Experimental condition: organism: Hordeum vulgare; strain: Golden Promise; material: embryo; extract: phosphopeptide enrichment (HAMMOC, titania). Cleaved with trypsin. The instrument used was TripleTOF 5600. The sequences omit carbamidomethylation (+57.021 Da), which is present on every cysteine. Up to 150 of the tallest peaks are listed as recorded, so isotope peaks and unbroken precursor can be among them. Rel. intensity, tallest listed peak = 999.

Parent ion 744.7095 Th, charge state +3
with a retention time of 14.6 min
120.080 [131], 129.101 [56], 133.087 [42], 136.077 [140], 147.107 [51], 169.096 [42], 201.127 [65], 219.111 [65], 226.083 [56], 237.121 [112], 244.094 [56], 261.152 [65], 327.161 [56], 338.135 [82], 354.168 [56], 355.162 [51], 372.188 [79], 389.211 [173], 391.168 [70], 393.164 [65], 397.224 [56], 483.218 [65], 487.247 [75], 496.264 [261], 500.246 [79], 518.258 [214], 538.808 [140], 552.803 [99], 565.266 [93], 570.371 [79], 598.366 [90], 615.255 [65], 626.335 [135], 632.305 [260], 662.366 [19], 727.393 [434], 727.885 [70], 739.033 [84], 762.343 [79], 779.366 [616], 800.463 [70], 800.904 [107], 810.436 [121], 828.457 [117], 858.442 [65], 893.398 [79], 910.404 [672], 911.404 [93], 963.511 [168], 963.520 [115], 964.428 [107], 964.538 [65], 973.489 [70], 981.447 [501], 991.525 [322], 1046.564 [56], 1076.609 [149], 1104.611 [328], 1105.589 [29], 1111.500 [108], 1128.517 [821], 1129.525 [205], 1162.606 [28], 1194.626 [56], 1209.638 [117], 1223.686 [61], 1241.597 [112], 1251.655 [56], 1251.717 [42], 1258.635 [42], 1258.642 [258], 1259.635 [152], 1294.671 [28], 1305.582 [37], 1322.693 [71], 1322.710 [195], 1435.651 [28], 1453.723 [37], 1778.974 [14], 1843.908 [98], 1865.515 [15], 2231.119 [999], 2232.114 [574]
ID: KREALETYIFAMFNENQK
Match probability: 99%
Modifications: none
Molecular formula: C100H154N26O30S
Monoisotopic mass: 2231.1045 Da
Mass error: +1.0 ppm
Intensity explained: 70%
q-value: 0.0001
Measured neutral mass: 2231.107 Da
Stretches of unproven order: K1-L5, E6-T7, N16-K18
Assignments:
immonium F	120.080
y1-H2O	129.101
immonium Y	136.077
internal FA	219.111
internal NE-H2O	226.083
internal NE	244.094
y3-NH3	372.188
y3	389.211
b3-NH3	397.224
b8²⁺	496.264
y4-H2O	500.246
y4	518.258
b9²⁺	552.803
a5	570.371
b5	598.366
b10²⁺	626.335
y5	632.305
b12²⁺	727.393
precursor-NH3³⁺	739.033
y6-NH3	762.343
y6	779.366
a7	800.463
b13²⁺	800.904
b7-H2O	810.436
b7	828.457
y7-NH3	893.398
y7	910.404
y7 isotope	911.404
a8	963.520
y8-NH3	964.428
y8	981.447
b8	991.525
a9	1076.609
b9	1104.611
y9-NH3	1111.500
y9	1128.517
y9 isotope	1129.525
a10	1223.686
y10	1241.597
b10	1251.655
b11	1322.710
b12	1453.723
b15	1843.908
precursor	2232.114